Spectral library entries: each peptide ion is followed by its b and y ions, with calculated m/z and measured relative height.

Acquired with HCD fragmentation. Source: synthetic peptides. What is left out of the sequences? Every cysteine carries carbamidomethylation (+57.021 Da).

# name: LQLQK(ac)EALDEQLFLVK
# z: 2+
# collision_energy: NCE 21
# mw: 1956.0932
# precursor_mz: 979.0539
#,m/z,int,label
1,147.113,10,y1
2,242.150,37,b2
3,246.181,18,y2
4,355.234,9,b3
5,359.265,36,y3
6,483.293,20,b4
7,506.334,23,y4
8,619.418,6,y5
9,653.398,37,b5
10,726.391,7,b12²⁺
11,747.476,6,y6
12,782.441,31,b6
13,799.925,9,b13²⁺
14,801.940,30,y13²⁺
15,853.478,29,b7
16,856.467,17,b14²⁺
17,858.483,100,y14²⁺
18,876.519,18,y7
19,906.001,21,b15²⁺
20,966.562,19,b8
21,991.546,43,y8
22,1081.589,16,b9
23,1104.630,30,y9
24,1175.667,57,y10
25,1304.710,52,y11
26,1451.774,9,b12
27,1474.815,40,y12
28,1598.842,20,b13
29,1602.874,16,y13
30,1715.958,6,y14
31,1810.995,7,b15

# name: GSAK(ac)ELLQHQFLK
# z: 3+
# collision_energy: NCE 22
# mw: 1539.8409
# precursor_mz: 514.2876
#,m/z,int,label
1,145.061,16,b2
2,147.113,4,y1
3,336.695,2,y5²⁺
4,386.203,5,b4
5,400.724,2,y6²⁺
6,457.266,14,y7²⁺
7,513.808,20,y8²⁺
8,515.246,1,b5
9,535.324,1,y4
10,578.330,49,y9²⁺
11,628.330,2,b6
12,641.333,1,b11²⁺
13,663.382,68,y10²⁺
14,672.383,5,y5
15,698.901,100,y11²⁺
16,742.417,1,y12²⁺
17,800.441,3,y6

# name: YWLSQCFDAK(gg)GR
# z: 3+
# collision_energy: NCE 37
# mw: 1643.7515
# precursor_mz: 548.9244
#,m/z,int,label
1,175.119,20,y1
2,232.140,36,y2
3,350.150,48,b2
4,463.234,10,b3
5,474.278,30,y3
6,545.315,77,y4
7,550.266,4,b4
8,660.342,100,y5
9,807.411,67,y6
10,967.441,80,y7
11,1095.500,11,y8
12,1182.532,23,y9

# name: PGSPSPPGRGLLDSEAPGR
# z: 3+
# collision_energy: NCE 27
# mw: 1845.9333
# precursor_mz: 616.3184
#,m/z,int,label
1,155.081,8,b2
2,242.114,17,b3
3,400.230,3,y4
4,426.198,2,b5
5,558.812,1,b12²⁺
6,616.325,100,b13²⁺
7,662.852,6,y13²⁺
8,711.378,28,y14²⁺
9,731.332,3,y7
10,754.894,13,y15²⁺
11,759.881,2,b16²⁺
12,803.421,55,y16²⁺
13,846.937,15,y17²⁺
14,875.448,25,y18²⁺

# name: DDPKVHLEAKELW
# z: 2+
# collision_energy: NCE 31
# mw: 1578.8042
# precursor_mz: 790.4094
#,m/z,int,label
1,205.097,33,y1
2,231.061,4,b2
3,318.181,28,y2
4,328.114,5,b3
5,447.224,2,y3
6,456.209,6,b4
7,467.735,3,b8²⁺
8,503.254,4,b9²⁺
9,513.274,5,y8²⁺
10,555.277,18,b5
11,562.809,5,y9²⁺
12,567.301,13,b10²⁺
13,626.856,4,y10²⁺
14,631.822,34,b11²⁺
15,646.356,10,y5
16,675.382,100,y11²⁺
17,688.364,30,b12²⁺
18,692.336,8,b6
19,732.896,4,y12²⁺
20,805.420,5,b7
21,888.483,8,y7
22,934.463,6,b8
23,1005.500,7,b9
24,1025.542,22,y8
25,1124.610,7,y9
26,1133.595,3,b10
27,1252.705,1,y10
28,1262.638,3,b11

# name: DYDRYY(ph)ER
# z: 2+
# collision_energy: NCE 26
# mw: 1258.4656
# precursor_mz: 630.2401
#,m/z,int,label
1,175.119,14,y1
2,279.098,2,b2
3,433.681,35,y5²⁺
4,491.195,6,y6²⁺
5,547.191,3,y3
6,550.226,4,b4
7,572.727,100,y7²⁺
8,710.255,7,y4
9,713.289,2,b5
10,956.319,2,b6
11,1085.361,10,b7

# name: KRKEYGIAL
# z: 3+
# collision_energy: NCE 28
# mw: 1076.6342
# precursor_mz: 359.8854
#,m/z,int,label
1,132.102,95,y1
2,203.139,23,y2
3,285.203,2,b2
4,353.206,5,b5²⁺
5,381.716,20,b6²⁺
6,413.298,2,b3
7,438.259,100,b7²⁺
8,473.777,96,b8²⁺
9,542.341,5,b4
10,705.404,10,b5
11,762.426,20,b6
12,875.510,4,b7

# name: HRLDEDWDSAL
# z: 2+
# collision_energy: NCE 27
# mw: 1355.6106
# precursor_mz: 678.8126
#,m/z,int,label
1,132.102,12,y1
2,203.139,20,y2
3,290.171,6,y3
4,294.167,6,b2
5,383.678,8,b6²⁺
6,405.198,3,y4
7,407.251,1,b3
8,476.717,12,b7²⁺
9,522.278,7,b4
10,534.231,73,b8²⁺
11,577.747,100,b9²⁺
12,591.277,4,y5
13,613.265,52,b10²⁺
14,651.321,7,b5
15,766.348,29,b6
16,952.427,16,b7
17,1067.454,33,b8
18,1154.486,16,b9
19,1219.559,2,y10
20,1225.523,11,b10